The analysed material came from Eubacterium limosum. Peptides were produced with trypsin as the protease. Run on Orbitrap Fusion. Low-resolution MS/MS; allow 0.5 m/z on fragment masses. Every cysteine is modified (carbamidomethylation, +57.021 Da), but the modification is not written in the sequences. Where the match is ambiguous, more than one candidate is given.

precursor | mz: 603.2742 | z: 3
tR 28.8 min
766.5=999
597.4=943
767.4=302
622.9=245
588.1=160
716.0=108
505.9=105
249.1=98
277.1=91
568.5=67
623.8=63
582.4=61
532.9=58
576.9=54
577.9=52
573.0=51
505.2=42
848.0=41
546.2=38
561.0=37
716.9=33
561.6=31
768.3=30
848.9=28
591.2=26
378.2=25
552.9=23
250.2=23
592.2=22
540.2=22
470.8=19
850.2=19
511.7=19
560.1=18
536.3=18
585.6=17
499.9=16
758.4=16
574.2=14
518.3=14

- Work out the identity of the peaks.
  - 249.1: a2
- 277.1: b2
- 378.2: b3
- 505.9: y8++
- 546.2: b4-H2O
- 588.1: y5-H2O
- 597.4: p-H2O+++
- 622.9: y10++
- 716.0: y11++
- 766.5: y12++
- 848.0: y13++

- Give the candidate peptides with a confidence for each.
    LYTWPHCPFCNNAK (secure)

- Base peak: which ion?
  m/z 766.5 is assigned as y12++, that is, the last 12 residues (TWPHCPFCNNAK), charge 2+.

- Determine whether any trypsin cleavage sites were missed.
  It has none.